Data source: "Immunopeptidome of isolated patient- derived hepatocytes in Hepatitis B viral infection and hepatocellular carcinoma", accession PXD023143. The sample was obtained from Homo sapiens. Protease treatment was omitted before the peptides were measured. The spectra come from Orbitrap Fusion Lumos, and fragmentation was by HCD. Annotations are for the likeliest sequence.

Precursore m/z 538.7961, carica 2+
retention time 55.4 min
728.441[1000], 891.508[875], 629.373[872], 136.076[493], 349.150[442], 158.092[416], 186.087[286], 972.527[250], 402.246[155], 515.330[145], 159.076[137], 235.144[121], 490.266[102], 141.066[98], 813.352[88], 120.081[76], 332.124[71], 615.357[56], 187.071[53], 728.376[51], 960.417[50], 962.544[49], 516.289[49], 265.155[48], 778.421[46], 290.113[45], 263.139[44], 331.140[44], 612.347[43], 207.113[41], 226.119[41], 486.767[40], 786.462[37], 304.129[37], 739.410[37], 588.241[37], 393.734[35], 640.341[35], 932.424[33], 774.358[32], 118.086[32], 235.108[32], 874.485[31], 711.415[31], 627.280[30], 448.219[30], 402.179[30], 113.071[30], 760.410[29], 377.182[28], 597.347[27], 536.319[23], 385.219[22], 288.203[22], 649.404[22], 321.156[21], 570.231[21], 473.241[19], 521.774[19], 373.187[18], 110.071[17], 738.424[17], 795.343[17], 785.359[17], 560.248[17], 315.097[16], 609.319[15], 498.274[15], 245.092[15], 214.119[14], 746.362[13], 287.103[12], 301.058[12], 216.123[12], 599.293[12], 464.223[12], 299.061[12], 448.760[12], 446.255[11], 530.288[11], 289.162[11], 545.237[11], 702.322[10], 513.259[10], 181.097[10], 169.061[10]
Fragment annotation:
y2 +RI: 288.203
y3 +N: 402.246
y4 +I: 515.330
y5 +N: 629.373
y6 +V: 728.441
y7 +Y: 891.508
y7 2+: 446.255
y8 +A: 962.544
b2 +NA: 186.087
b3 +Y: 349.150
b4 +V: 448.219
y3-NH3: 385.219
y5-NH3: 612.347
y6-NH3: 711.415
y7-NH3: 874.485
b2-NH3: 169.061
b3-H2O: 331.140
b3-NH3: 332.124
b5-NH3: 545.237
a2: 158.092
a3: 321.156
precursor-NH3 2+: 530.288
internal-AY-CO: 207.113
internal-VN: 214.119
internal-AY: 235.108
internal-YV-CO: 235.144
internal-YV: 263.139
internal-YVN: 377.182
internal-YVNI: 490.266
internal-NINR: 498.274
imm Y: 136.076
Best match: NAYVNINRI
Estimated probability: 0.99
Not ruled out: none
Modified residues: none
Chemical formula: C47H77N15O14
Theoretical neutral mass: 1075.5774 Da
Mass error: +0.2 ppm
Bonds covered: 7 of 8
Protein match: Kalirin (KALRN, O60229)
Location: 363-371